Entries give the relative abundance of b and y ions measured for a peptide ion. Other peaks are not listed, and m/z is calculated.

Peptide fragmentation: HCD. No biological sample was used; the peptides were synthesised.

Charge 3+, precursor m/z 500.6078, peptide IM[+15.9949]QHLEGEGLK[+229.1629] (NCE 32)
-----
1011.456=11 b9
974.572=6 y7
954.435=4 b8
861.488=9 y6
825.392=6 b7
768.371=6 b6
732.445=20 y5
693.866=18 y10(2+)
675.424=5 y4
639.328=7 b5
620.348=2 y9(2+)
556.319=7 y8(2+)
546.381=45 y3
526.244=17 b4
506.232=4 b9(2+)
489.360=17 y2
477.721=3 b8(2+)
413.200=3 b7(2+)
389.185=2 b3
384.689=5 b6(2+)
376.276=100 y1
320.168=2 b5(2+)
263.626=1 b4(2+)
261.127=4 b2
245.184=5 y2(2+)
-----

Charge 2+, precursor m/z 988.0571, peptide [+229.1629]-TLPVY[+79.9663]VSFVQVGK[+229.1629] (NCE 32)
-----
1644.896=4 y12
1542.817=3 b11
1531.812=29 y11
1443.749=4 b10
1335.691=4 y9
1315.690=5 b9
1216.622=2 b8
1092.661=6 y8
1069.553=2 b7
993.593=15 y7
982.521=5 b6
906.561=6 y6
883.453=5 b5
822.952=2 y12(2+)
766.410=5 y11(2+)
759.493=9 y5
660.424=21 y4
640.423=8 b4
541.355=1 b3
532.366=17 y3
444.302=100 b2
433.297=32 y2
376.276=11 y1
331.218=45 b1
-----

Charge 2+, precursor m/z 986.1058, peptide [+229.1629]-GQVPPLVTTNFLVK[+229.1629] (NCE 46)
-----
1051.635=1 y7
849.540=1 y5
821.508=4 b6
735.497=3 y4
611.371=2 b4
588.428=5 y3
514.319=29 b3
475.344=12 y2
415.250=100 b2
376.276=23 y1
287.192=44 b1
-----

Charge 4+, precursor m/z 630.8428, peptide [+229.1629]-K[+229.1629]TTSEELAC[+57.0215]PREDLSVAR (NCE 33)
-----
967.468=5 y17(2+)
916.944=5 y16(2+)
866.420=5 y15(2+)
822.904=5 y14(2+)
789.410=100 y7
788.426=60 b10(2+)
782.751=25 b17(3+)
759.072=15 b16(3+)
758.383=10 y13(2+)
739.900=10 b9(2+)
726.049=25 b15(3+)
693.862=10 y12(2+)
660.367=35 y6
659.885=35 b8(2+)
659.344=55 b13(3+)
624.366=35 b7(2+)
567.824=35 b6(2+)
545.341=35 y5
521.786=5 y9(2+)
503.303=15 b5(2+)
395.265=10 b3(2+)
344.742=10 b2(2+)
294.218=10 b1(2+)
175.119=45 y1
-----

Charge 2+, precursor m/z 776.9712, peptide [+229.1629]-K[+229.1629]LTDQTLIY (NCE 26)
-----
1258.777=3 b7
1145.693=2 b6
1044.645=1 b5
916.587=2 b4
686.434=97 b8(2+)
629.892=100 b7(2+)
587.428=1 b1
573.350=28 b6(2+)
522.826=4 b5(2+)
458.797=14 b4(2+)
295.165=3 y2
-----

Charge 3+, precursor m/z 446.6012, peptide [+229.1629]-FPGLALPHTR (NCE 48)
-----
715.434=6 b5
694.399=3 y6
644.397=33 b4
623.362=3 y5
531.313=86 b3
510.278=43 y4
474.291=11 b2
413.226=24 y3
377.239=100 b1
276.167=21 y2
255.643=4 y4(2+)
175.119=29 y1
-----

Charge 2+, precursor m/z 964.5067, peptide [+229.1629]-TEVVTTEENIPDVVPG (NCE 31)
-----
1755.921=4 b14
1557.785=4 b12
1345.705=100 b10
1232.621=82 b9
1118.578=28 b8
989.535=29 b7
860.493=16 b6
759.445=27 b5
658.397=38 b4
583.309=5 y6
559.329=16 b3
486.256=29 y5
460.260=5 b2
272.160=13 y3
173.092=95 y2
-----

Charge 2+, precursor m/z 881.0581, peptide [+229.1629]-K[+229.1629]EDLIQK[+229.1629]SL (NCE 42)
-----
1185.724=16 b6
1174.688=6 y8
1057.666=20 b5
1045.646=6 y7
944.582=31 b4
930.619=17 y6
831.498=100 b3
817.534=11 y5
815.511=3 b8(2+)
771.995=9 b7(2+)
716.471=17 b2
704.450=25 y4
593.366=3 b6(2+)
587.428=29 b1
576.392=23 y3
529.337=4 b5(2+)
472.794=5 b4(2+)
-----

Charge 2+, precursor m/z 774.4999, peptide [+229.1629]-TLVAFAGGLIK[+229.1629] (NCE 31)
-----
1217.782=12 y10
1172.724=24 b10
1104.698=22 y9
1059.640=27 b9
1005.629=59 y8
946.556=12 b8
934.592=43 y7
889.534=22 b7
832.513=45 b6
787.524=57 y6
761.476=51 b5
716.487=65 y5
659.465=36 y4
614.407=70 b4
602.444=9 y3
543.370=93 b3
489.360=49 y2
444.302=60 b2
376.276=100 y1
331.218=40 b1
-----

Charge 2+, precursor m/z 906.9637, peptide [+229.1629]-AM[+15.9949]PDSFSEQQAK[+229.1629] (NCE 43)
-----
1365.685=3 y10
1153.605=6 y8
1066.573=4 y7
919.505=7 y6
832.473=5 y5
747.354=2 b5
703.430=12 y4
683.346=11 y10(2+)
660.322=3 b4
575.371=16 y3
448.243=10 b2
447.313=36 y2
376.276=47 y1
301.207=100 b1
-----